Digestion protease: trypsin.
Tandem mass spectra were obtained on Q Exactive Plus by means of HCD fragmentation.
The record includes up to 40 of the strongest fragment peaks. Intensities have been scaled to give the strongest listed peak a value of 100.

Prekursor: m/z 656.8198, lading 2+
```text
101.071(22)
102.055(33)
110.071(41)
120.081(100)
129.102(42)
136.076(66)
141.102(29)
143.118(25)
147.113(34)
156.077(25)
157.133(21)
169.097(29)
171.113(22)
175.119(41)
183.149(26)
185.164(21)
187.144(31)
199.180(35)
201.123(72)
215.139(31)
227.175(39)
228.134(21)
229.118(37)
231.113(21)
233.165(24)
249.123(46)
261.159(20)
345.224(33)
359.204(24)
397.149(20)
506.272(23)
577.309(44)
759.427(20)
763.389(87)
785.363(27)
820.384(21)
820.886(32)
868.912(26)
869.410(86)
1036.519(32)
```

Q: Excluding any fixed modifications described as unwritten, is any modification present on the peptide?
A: No.

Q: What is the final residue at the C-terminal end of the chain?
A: Arginine (R).

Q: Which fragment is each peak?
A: {"y1": 175.119, "y3": 359.204, "y4": 506.272, "y5": 577.309, "y6": 763.389, "y9": 1036.519, "a1": 102.055, "a2": 249.123, "imm(F)": 120.081}

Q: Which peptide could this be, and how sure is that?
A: EFSSVWAFSPR
Reliability: 0.99

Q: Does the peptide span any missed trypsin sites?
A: No missed cleavages.

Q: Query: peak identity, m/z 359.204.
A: You are looking at y3 at m/z 359.204, which corresponds to the last 3 residues (SPR), charge 1+.

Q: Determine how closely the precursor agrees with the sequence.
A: The calculated m/z is 656.8197, so the error is +0.2 ppm.